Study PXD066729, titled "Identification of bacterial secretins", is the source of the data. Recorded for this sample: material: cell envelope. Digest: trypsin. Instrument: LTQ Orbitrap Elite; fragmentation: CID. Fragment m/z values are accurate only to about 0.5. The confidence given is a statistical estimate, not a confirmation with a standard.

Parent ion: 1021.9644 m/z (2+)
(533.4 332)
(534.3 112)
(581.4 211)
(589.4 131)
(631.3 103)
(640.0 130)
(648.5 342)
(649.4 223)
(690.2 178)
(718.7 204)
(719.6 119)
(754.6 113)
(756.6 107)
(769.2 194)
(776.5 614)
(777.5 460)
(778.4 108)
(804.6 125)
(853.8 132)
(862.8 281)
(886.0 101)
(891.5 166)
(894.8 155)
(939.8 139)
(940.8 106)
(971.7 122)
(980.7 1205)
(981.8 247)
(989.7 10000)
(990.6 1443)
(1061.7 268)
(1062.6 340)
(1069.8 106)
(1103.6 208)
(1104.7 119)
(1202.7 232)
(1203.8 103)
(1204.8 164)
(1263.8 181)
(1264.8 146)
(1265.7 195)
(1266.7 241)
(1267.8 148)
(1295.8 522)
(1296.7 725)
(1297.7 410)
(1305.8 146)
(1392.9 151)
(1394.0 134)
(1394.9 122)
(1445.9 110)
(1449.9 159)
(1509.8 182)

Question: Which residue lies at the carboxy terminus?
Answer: Arginine, written R.

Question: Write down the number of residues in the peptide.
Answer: The peptide is 18 residues long.

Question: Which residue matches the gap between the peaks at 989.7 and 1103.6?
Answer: A residue mass of 114.0, that of asparagine (N), matches the observed gap of 113.9.

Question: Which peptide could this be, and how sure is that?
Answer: WEYDGSTTNGQNTGFIPR (almost certain, 99%)

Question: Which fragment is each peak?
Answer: y(9) = 989.7, y(9) iso1 = 990.6, y(10) = 1103.6, y(10) iso1 = 1104.7

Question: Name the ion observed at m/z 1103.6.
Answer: The signal at m/z 1103.6 corresponds to y(10), namely the last 10 residues (NGQNTGFIPR), charge 1+.